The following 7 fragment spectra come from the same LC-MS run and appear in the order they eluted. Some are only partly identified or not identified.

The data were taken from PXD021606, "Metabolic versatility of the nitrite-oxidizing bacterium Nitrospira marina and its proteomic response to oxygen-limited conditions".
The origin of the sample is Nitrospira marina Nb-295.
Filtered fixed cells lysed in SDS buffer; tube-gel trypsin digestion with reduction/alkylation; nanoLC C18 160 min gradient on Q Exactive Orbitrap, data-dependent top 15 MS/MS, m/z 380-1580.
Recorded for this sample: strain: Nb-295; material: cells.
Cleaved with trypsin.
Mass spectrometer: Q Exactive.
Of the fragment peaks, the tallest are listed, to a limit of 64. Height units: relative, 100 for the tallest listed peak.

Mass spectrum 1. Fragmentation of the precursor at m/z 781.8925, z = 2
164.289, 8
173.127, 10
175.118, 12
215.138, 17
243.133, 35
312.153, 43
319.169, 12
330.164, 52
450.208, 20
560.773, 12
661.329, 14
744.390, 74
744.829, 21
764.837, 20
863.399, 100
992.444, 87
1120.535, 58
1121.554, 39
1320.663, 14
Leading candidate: no reliable match

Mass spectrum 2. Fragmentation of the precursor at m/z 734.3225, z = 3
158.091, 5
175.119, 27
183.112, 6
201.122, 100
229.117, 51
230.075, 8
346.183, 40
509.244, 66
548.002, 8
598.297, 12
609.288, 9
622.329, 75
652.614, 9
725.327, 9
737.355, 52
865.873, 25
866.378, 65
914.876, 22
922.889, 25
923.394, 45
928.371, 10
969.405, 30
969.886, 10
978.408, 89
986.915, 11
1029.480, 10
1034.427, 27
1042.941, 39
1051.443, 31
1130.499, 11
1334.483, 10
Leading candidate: VEQNYDH[Carbamidomethyl]QTYEDLYGNR (confidence 55%); else VEQNYDHQTYE[Carbamidomethyl]DLYGNR (confidence 10%); else VEQNYD[Carbamidomethyl]HQTYEDLYGNR (confidence 10%); else none of these (confidence 25%)
Fragment matches (first sequence):
y1: 175.119
y3: 346.183
y4: 509.244
y5: 622.329
y6: 737.355
y9: 1130.499
y13^2: 865.873
y14^2: 922.889
y15^2: 986.915
y16^2: 1051.443
b2: 229.117
y1-17: 158.091
y15-17^2: 978.408
y16-17^2: 1042.941
a2: 201.122
y14^2 13C: 923.394

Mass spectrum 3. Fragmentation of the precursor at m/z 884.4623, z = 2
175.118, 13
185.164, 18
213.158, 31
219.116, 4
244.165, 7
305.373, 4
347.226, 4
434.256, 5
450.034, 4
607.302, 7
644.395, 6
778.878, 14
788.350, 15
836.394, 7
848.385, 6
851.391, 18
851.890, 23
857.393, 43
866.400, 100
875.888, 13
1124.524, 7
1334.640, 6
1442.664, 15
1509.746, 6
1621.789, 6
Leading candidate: VLISGDSGGTGASPLSSIK + a sodium ion in place of a proton (+21.982 Da) (site open) (confidence 40%); else none of these (confidence 60%)
Fragment matches:
y3: 347.226
y4: 434.256
y6: 644.395
y16: 1442.664
b2: 213.158
b6: 607.302
b13: 1124.524
b15: 1334.640
b18: 1621.789
a2: 185.164

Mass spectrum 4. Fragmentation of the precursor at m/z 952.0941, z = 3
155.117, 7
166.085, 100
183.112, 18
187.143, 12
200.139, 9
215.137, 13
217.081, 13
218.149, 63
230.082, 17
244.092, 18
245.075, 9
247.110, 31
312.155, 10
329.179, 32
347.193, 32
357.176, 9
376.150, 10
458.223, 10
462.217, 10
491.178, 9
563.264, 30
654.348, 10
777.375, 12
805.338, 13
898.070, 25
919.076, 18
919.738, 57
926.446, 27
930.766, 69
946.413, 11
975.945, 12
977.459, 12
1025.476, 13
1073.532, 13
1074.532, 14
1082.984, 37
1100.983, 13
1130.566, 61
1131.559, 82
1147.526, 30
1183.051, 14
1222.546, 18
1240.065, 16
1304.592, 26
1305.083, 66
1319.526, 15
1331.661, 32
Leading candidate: VM[Oxidation]EDAKN[Deamidated]VENDRYAFSEYISEEAK (confidence 90%)
PTMs: oxidation on M2 and deamidation on N7 | Elemental formula: C122H184N30O47S | Calculated mass: 2853.2651 Da | Intensity explained: 45% | From protein: 2-oxoacid:ferredoxin oxidoreductase, beta subunit (forB, A0A0K2G8D4) | Residues whose order the peaks leave open: A5-K6, E9-I19, S20-E21, A23-K24
Fragment matches:
y2: 218.149
y3: 347.193
y5: 563.264
y16^2: 975.945
y17^2: 1025.476
y18^2: 1082.984
y21^2: 1240.065
y22^2: 1304.592
y23^3: 919.076
b2: 247.110
b3: 376.150
b4: 491.178
b7: 805.338
y2-18: 200.139
y3-18: 329.179
y4-18: 458.223
b2-64: 183.112
b3-64: 312.155
parent-64^3: 930.766
parent-17^3: 946.413
y22^2 13C: 1305.083

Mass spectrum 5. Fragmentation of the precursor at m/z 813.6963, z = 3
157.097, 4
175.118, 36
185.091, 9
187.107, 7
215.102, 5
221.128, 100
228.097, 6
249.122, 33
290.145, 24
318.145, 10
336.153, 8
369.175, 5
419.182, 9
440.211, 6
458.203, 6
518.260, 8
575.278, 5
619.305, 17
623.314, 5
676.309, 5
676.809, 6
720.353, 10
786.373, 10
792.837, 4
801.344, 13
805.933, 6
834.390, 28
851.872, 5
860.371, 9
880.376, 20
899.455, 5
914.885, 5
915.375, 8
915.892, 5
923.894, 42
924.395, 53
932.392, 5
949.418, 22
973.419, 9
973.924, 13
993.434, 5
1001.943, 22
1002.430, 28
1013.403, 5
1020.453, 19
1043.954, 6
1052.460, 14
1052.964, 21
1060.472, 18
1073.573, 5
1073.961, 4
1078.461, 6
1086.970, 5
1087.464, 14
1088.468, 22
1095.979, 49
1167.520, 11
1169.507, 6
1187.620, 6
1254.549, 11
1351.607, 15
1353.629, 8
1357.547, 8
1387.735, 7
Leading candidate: TFSTGVNGTPMPSFADSTTVDER and a sodium ion in place of a proton (+21.982 Da), position not fixed by the fragments (confidence 90%)
From protein: Putative Nitrite oxidoreductase, cytochrome c containing membrane subunit (NITMOv2_3640, A0A0K2GHE3)
Fragment matches:
y1: 175.118
y3: 419.182
y4: 518.260
y5: 619.305
y6: 720.353
y17^2: 923.894
y18^2: 973.419
y19^2: 1001.943
y20^2: 1052.460
y21^2: 1095.979
y22^2: 1169.507
b2: 249.122
b3: 336.153
y17-18^2: 914.885
y17-17^2: 915.375
y19-17^2: 993.434
y20-17^2: 1043.954
y21-18^2: 1086.970
y21-17^2: 1087.464
b3-18: 318.145
b6-18: 575.278
a2: 221.128
internal GV: 157.097
internal PS: 185.091
internal VD-28: 187.107
internal VD: 215.102
y17^2 13C: 924.395
y18^2 13C: 973.924
y20^2 13C: 1052.964

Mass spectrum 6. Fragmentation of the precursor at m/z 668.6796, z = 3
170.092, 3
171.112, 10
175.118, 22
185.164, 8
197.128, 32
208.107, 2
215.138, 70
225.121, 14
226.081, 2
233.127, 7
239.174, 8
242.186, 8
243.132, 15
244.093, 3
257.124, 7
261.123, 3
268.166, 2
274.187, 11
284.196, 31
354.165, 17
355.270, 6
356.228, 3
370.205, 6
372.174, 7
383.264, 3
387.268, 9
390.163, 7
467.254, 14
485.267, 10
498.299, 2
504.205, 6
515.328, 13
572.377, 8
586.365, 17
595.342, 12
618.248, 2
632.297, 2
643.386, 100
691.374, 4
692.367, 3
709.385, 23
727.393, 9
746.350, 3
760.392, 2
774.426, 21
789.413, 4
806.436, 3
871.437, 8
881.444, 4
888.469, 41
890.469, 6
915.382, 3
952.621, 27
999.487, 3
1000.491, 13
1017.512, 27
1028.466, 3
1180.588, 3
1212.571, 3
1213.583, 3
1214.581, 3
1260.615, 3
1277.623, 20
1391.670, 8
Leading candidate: E[Methyl]VELKNPYENMGAQLVR (confidence 90%)
PTMs: methylation on E1 | Elemental formula: C87H142N24O28S | Calculated mass: 2003.0146 Da | Intensity explained: 75% | Residues whose order the peaks leave open: E1-V2, P7-Y8
Fragment matches:
y1: 175.118
y2: 274.187
y3: 387.268
y4: 515.328
y5: 586.365
y6: 643.386
y7: 774.426
y8: 888.469
y9: 1017.512
y11: 1277.623
y12: 1391.670
y13^2: 760.392
y15^2: 881.444
b2: 243.132
b3: 372.174
b6: 727.393
y4-17: 498.299
y8-17: 871.437
y9-17: 1000.491
b2-18: 225.121
b3-18: 354.165
b4-18: 467.254
b5-18: 595.342
b6-18: 709.385
b7-18: 806.436
a2: 215.138
internal EN-18: 226.081
internal PY-28: 233.127
internal LK: 242.186
internal EN: 244.093
internal GAQ: 257.124
internal PY: 261.123
internal LKN: 356.228
internal GAQL: 370.205
internal PYE: 390.163
internal ELKN: 485.267
internal NPYE: 504.205

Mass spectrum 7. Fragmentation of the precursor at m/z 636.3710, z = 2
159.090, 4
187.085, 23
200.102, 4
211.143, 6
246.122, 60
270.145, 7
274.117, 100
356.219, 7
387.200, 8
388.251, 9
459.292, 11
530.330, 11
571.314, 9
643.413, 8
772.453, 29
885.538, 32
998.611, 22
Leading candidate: unassigned